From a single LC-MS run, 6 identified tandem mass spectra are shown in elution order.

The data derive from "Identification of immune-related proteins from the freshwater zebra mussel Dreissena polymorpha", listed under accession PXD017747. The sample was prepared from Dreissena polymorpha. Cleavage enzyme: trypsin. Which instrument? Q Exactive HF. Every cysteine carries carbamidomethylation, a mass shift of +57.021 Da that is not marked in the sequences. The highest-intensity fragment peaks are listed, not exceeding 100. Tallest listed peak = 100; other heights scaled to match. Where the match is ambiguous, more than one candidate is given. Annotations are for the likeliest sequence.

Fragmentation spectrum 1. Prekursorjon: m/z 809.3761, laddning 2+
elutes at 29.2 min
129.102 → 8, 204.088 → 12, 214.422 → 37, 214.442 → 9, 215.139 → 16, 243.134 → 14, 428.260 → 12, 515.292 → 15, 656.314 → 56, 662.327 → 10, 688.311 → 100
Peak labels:
ion	m/z
y4	428.260
y5 +S	515.292
y6 +M[Oxidation]	662.327
y12^2	688.311
b2 +LE	243.134
y12-CH4SO^2	656.314
a2	215.139
Likeliest peptide: LEPDDEEKM[Oxidation]SPVGR 0.90
Modifications: oxidation on M9 | Calculated monoisotopic mass: 1616.7352 Da | Precursor error: +1.5 ppm | Explained intensity: 77% | Backbone bonds with an ion: 4 of 13 | Protein: Uncharacterized protein (DPMN_187041, A0A9D4I8P9) | Residues: 504-517 | Precursor neutral mass: 1616.738 Da

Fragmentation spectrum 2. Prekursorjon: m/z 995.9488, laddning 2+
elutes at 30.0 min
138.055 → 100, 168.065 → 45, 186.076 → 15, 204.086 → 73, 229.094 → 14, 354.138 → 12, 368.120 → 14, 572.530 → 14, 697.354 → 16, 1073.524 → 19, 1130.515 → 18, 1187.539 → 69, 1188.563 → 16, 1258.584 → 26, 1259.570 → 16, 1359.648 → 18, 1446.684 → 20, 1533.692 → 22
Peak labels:
ion	m/z
y11	1073.524
y12 +G	1130.515
y13 +G	1187.539
y14 +A	1258.584
y15 +T	1359.648
y16 +S	1446.684
y17 +S	1533.692
b5-NH3	354.138
int GGN	229.094
Likeliest peptide: AAGGNSSSTAGGGSGGPKVEEVD 0.90
Modifications: none | Calculated monoisotopic mass: 1989.8876 Da | Precursor error: -2.3 ppm | Explained intensity: 41% | Backbone bonds with an ion: 7 of 22 | Protein: Heat shock protein 70 (DPMN_108424, A0A9D4K8H8) | Residues: 609-631 | Precursor neutral mass: 1989.883 Da

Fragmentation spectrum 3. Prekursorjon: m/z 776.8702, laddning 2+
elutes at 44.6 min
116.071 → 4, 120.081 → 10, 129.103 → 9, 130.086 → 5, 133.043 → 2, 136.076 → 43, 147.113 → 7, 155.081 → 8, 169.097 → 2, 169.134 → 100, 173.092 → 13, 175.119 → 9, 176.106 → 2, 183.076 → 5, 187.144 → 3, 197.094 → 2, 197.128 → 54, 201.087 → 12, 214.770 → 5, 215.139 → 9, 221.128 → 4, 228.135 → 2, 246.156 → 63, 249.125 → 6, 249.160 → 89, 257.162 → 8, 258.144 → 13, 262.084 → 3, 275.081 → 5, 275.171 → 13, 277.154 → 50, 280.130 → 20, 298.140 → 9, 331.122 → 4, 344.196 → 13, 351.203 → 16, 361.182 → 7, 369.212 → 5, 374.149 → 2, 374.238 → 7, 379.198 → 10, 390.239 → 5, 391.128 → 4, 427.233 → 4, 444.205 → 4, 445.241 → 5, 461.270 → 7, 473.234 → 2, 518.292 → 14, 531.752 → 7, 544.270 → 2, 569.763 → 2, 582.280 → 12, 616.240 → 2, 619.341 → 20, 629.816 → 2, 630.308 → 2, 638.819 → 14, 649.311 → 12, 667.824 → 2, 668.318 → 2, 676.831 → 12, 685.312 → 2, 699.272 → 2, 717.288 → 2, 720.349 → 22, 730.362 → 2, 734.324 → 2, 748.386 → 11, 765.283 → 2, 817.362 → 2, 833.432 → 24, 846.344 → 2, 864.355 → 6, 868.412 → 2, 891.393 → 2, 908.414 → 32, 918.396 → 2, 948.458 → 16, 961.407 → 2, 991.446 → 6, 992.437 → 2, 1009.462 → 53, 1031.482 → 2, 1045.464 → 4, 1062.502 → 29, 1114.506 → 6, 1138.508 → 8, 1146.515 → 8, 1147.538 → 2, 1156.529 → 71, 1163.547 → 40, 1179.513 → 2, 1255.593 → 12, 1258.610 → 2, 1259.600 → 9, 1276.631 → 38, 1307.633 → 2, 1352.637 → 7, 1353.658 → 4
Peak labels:
ion	m/z
y1 +K	147.113
y2 +Q	275.171
y3 +V	374.238
y4 +S	461.270
y5 +G	518.292
y6 +T	619.341
y7 +E	748.386
y8 +C	908.414
y9 +T	1009.462
y10 +F	1156.529
y11 +V	1255.593
y12 +P	1352.637
y12^2	676.831
b2 +EA	201.087
b3 +P	298.140
b5 +VF	544.270
b11	1179.513
y1-H2O	129.103
y1-NH3	130.086
y2-H2O	257.162
y2-NH3	258.144
y7-H2O	730.362
y8-NH3	891.393
y9-H2O	991.446
y9-NH3	992.437
y10-H2O	1138.508
y10-H2O^2	569.763
y12-H2O^2	667.824
y12-NH3^2	668.318
b2-H2O	183.076
b3-H2O	280.130
b4-H2O	379.198
a2	173.092
int PVF	344.196
int TCE	391.128
int PVFT	445.241
immonium F	120.081
immonium C(cam)	133.043
Likeliest peptide: EAPVFTCETGSVQK 0.99
Modifications: only the fixed ones | Calculated monoisotopic mass: 1551.7239 Da | Precursor error: +1.2 ppm | Explained intensity: 35% | Backbone bonds with an ion: 12 of 13 | Precursor neutral mass: 1551.726 Da

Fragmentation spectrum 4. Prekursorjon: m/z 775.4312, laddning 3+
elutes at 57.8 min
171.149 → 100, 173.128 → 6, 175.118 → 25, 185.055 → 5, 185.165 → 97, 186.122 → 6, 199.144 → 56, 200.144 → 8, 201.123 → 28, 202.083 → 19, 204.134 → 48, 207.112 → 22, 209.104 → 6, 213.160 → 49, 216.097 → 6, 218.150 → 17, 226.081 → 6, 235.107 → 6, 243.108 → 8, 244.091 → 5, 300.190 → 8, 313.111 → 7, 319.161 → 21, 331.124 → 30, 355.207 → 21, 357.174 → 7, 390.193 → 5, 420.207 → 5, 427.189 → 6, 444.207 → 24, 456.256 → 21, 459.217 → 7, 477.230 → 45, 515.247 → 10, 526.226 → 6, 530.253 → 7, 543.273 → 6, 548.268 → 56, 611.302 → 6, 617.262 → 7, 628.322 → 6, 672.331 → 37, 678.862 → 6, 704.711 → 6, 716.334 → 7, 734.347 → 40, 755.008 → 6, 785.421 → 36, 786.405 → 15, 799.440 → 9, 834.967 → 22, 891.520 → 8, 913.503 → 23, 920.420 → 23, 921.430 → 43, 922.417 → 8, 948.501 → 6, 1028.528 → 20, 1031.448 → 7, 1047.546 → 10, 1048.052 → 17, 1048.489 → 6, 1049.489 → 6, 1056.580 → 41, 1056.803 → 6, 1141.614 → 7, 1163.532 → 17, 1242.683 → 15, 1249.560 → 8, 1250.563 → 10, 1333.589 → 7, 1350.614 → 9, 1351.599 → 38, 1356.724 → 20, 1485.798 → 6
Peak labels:
ion	m/z
y2 +AK	218.150
y3 +H	355.207
y4 +T	456.256
y6 +SE	672.331
y7 +I	785.421
y8 +K	913.503
y9 +D	1028.528
y10 +L	1141.614
y11 +T	1242.683
y12 +N	1356.724
y12^2	678.862
y14^2 +LK	799.440
y15^2 +A	834.967
y16^2 +L	891.520
y19^2 +SNE	1056.580
y19^3	704.711
b2 +VL	213.160
b3 +S	300.190
b5 +NE	543.273
y2-NH3	201.123
y19-H2O^2	1047.546
y19-NH3^2	1048.052
a2	185.165
int SNE-H2O	313.111
int SNE	331.124
int NEL	357.174
int LSNE	444.207
Likeliest peptide: VLSNELALKNTLDKISETHAK 0.99
Modifications: none | Calculated monoisotopic mass: 2323.2747 Da | Precursor error: -1.3 ppm | Explained intensity: 43% | Backbone bonds with an ion: 15 of 20 | Precursor neutral mass: 2323.272 Da

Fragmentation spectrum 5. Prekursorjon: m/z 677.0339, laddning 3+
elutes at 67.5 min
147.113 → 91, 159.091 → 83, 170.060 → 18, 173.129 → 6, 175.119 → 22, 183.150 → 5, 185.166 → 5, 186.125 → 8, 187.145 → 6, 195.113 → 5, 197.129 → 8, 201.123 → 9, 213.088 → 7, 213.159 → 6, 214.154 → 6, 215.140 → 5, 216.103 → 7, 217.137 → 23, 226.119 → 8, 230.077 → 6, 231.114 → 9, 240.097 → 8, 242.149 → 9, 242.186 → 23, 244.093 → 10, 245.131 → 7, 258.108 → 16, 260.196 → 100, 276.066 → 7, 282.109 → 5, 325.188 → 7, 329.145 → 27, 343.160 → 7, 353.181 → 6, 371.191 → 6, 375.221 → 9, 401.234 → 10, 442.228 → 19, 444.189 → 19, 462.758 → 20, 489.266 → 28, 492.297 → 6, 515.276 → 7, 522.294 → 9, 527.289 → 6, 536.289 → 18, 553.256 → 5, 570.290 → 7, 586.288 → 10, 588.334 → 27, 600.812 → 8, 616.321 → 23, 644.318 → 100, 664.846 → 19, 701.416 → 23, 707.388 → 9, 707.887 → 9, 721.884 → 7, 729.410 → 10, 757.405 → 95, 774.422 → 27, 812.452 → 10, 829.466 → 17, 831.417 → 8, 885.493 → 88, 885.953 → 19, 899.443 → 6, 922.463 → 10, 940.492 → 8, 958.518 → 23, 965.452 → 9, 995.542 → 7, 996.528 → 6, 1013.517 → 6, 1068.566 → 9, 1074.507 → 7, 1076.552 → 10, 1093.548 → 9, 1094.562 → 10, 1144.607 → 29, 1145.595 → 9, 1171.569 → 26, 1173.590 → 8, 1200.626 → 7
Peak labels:
ion	m/z
y1 +K	147.113
y2 +I	260.196
y3 +D	375.221
y4 +N	489.266
y5 +V	588.334
y6 +I	701.416
y7 +Q	829.466
y8 +E	958.518
y9 +W	1144.607
b2 +MI	245.131
b3 +R	401.234
b3^2	201.123
b4 +N	515.276
b5 +E	644.318
b6 +I	757.405
b7 +K	885.493
b8^2 +W	536.289
b9 +E	1200.626
b9^2	600.812
b10^2 +Q	664.846
y2-H2O	242.186
y7-NH3	812.452
y8-H2O	940.492
b8-H2O^2	527.289
a2	217.137
a5	616.321
a6	729.410
int IV-CO	185.166
int IV	213.159
int QI-CO	214.154
int ND	230.077
int EQ-H2O	240.097
int QI	242.149
int NE	244.093
int EQ	258.108
int VND	329.145
int NDI	343.160
int EQI-H2O	353.181
int EQI	371.191
int IVND	442.228
int WEQ	444.189
immonium W	159.091
Likeliest peptide: MIRNEIKWEQIVNDIK 0.99
Modifications: none | Calculated monoisotopic mass: 2028.0826 Da | Precursor error: -1.4 ppm | Explained intensity: 72% | Backbone bonds with an ion: 14 of 15 | Precursor neutral mass: 2028.080 Da

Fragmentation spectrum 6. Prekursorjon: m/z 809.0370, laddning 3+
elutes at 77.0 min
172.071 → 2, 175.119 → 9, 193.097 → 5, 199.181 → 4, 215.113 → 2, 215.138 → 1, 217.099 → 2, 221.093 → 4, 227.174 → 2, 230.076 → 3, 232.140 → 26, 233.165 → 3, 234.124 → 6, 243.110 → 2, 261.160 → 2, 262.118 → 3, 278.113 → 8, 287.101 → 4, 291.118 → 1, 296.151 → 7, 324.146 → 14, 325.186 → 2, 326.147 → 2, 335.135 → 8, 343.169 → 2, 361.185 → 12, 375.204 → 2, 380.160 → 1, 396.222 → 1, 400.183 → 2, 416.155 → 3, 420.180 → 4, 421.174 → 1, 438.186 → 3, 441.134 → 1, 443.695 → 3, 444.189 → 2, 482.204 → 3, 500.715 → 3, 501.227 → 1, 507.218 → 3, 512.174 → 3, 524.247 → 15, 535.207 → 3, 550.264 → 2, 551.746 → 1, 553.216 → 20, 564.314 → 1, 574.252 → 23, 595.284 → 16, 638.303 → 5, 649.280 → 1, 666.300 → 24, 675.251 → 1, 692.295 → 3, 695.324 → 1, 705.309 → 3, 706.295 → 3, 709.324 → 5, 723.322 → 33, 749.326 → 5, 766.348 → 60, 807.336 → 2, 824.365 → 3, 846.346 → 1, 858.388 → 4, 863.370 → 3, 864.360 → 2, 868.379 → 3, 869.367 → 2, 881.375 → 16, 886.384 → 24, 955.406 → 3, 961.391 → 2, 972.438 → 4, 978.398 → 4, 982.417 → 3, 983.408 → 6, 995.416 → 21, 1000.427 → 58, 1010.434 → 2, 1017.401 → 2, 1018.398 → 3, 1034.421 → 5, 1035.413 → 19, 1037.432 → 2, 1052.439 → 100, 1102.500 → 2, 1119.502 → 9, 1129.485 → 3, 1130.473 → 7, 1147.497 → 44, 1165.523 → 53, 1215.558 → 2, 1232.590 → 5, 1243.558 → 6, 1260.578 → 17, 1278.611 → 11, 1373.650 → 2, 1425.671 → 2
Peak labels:
ion	m/z
y1 +R	175.119
y2 +G	232.140
y3 +E	361.185
y4 +Y	524.247
y5 +A	595.284
y6 +N	709.324
y7 +G	766.348
y8 +D	881.375
y9 +N	995.416
y10 +G	1052.439
y11 +I	1165.523
y12 +L	1278.611
y13 +F	1425.671
b2 +HW	324.146
b3 +N	438.186
b4 +D	553.216
b5 +I	666.300
b6 +G	723.322
b7 +Y	886.384
b7^2	443.695
b8 +N	1000.427
b8^2	500.715
b9 +F	1147.497
b9^2	574.252
b10 +L	1260.578
y2-NH3	215.113
y3-H2O	343.169
y4-NH3	507.218
y6-NH3	692.295
y7-NH3	749.326
y8-H2O	863.370
y9-NH3	978.398
y10-H2O	1034.421
y10-NH3	1035.413
b3-H2O	420.180
b4-H2O	535.207
b6-H2O	705.309
b6-NH3	706.295
b7-H2O	868.379
b8-H2O	982.417
b8-NH3	983.408
b9-H2O	1129.485
b9-NH3	1130.473
b10-NH3	1243.558
a2	296.151
a5	638.303
a6	695.324
a7	858.388
a8	972.438
a9	1119.502
a10	1232.590
int GN	172.071
int GY-CO	193.097
int LI-CO	199.181
int GY	221.093
int LI	227.174
int ND	230.076
int FL-CO	233.165
int NF-CO	234.124
int GNA	243.110
int FL	261.160
int NF	262.118
int YN	278.113
int GND	287.101
int GYN	335.135
int NFL	375.204
int NDIG	400.183
int WND	416.155
int AYEG	421.174
int GYNF	482.204
Likeliest peptide: HWNDIGYNFLIGNDGNAYEGR 0.99
Modifications: none | Calculated monoisotopic mass: 2424.0883 Da | Precursor error: +0.4 ppm | Explained intensity: 94% | Backbone bonds with an ion: 19 of 20 | Protein: Peptidoglycan-recognition protein (DPMN_056893, A0A9D4CSJ6) | Residues: 83-103 | Precursor neutral mass: 2424.089 Da